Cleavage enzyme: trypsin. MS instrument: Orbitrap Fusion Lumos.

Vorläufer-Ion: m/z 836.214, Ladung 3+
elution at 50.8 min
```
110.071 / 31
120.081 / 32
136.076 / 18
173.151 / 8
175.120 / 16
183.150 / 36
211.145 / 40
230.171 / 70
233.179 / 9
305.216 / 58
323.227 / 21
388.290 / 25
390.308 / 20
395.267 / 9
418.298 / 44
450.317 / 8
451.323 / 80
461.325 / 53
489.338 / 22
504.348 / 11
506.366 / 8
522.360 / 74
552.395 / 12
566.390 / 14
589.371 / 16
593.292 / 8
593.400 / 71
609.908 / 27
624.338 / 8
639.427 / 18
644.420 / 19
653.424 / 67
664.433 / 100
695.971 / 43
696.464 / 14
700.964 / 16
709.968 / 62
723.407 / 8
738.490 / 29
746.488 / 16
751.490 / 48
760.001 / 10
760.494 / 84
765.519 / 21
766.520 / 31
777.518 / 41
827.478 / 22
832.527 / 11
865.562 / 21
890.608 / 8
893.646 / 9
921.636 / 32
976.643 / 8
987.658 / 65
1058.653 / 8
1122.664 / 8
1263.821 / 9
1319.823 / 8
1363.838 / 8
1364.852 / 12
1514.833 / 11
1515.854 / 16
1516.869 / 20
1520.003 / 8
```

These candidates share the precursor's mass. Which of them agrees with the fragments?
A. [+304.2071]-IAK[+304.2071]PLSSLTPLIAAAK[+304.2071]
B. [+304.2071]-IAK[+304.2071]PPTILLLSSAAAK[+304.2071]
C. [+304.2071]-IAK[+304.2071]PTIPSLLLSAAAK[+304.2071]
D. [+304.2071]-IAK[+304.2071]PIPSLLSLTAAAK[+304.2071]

Candidate A.

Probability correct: 99%
Annotation: 183.150 int PL-CO; 211.145 int PL; 305.216 intact tag; 390.308 a1; 395.267 int PLIA; 418.298 b1; 451.323 y1; 461.325 b3^2; 489.338 b2; 504.348 y2-H2O; 522.360 y2; 566.390 b5^2; 593.400 y3; 609.908 b6^2; 644.420 b7-H2O^2; 653.424 b7^2; 664.433 y4; 700.964 b8-H2O^2; 709.968 b8^2; 751.490 b9-H2O^2; 760.494 b9^2; 777.518 y5; 865.562 b11^2; 890.608 y6; 893.646 a3; 921.636 b3; 987.658 y7